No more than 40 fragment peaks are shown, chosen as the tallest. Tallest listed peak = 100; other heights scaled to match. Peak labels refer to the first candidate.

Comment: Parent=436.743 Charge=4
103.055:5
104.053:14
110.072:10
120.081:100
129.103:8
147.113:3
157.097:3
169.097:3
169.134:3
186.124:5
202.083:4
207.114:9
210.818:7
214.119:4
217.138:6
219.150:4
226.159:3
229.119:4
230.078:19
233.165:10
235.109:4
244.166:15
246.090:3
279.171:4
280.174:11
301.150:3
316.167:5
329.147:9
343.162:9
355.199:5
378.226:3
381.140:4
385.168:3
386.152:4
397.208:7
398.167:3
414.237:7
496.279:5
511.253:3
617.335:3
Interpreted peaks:
- y1, 147.113
- y2, 244.166
- y5, 617.335
- b6^2, 378.226
- y1-18, 129.103
- y3-18, 355.199
- b4-18, 511.253
- M immonium, 104.053
Best match: KRN(deam)EILQLMMIEPK
Confidence in the match: 0.50
Runners-up: KRNEILQ(deam)LMMIEPK, probability 0.05; none of these, probability 0.45

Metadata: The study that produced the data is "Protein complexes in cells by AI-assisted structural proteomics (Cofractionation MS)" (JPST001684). The sample is from Bacillus subtilis subsp. subtilis str. 168. Recorded for this sample: strain: 168. The peptides result from digestion with trypsin. Instrument of acquisition: Q Exactive.